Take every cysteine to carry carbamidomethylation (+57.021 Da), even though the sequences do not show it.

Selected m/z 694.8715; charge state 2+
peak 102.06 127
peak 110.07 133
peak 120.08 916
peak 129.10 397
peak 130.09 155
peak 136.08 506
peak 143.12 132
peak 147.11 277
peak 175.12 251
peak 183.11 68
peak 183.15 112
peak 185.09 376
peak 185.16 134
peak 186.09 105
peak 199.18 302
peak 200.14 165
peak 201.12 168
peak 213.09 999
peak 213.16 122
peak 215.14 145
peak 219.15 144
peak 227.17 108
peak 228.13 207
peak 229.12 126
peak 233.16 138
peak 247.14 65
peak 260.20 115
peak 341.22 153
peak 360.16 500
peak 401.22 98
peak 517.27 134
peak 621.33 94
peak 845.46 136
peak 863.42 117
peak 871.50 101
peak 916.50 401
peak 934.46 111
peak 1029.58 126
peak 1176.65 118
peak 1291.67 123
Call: PDFLAELDDLLK, 99%
Modifications: none
Error: +3.6 ppm
Bonds covered: 7 of 11
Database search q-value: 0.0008
Species: Acetivibrio thermocellus
Precursor neutral mass: 1387.728 Da
Order taken from the database: E6-L10
Peak annotations: 102.06: imm. E; 120.08: imm. F; 129.10: y1-H2O; 130.09: y1-NH3; 147.11: y1; 185.09: a2; 199.18: int. LL-CO; 201.12: int. LD-CO; 213.09: b2; 227.17: int. LL; 229.12: int. LD; 260.20: y2; 360.16: b3; 845.46: y7; 916.50: y8; 1029.58: y9; 1176.65: y10; 1291.67: y11

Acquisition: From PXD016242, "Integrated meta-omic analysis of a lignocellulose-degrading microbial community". Recorded for this sample: organism: SEM1b microbial consortium (Ruminiclostridium thermocellum, Coprothermobacter proteolyticus, Methanothermobacter thermautotrophicus and others); material: cells from culture; medium: spruce cellulose medium; time: 23 h. Digestion was done with trypsin. How were the spectra acquired? On Q Exactive, using HCD.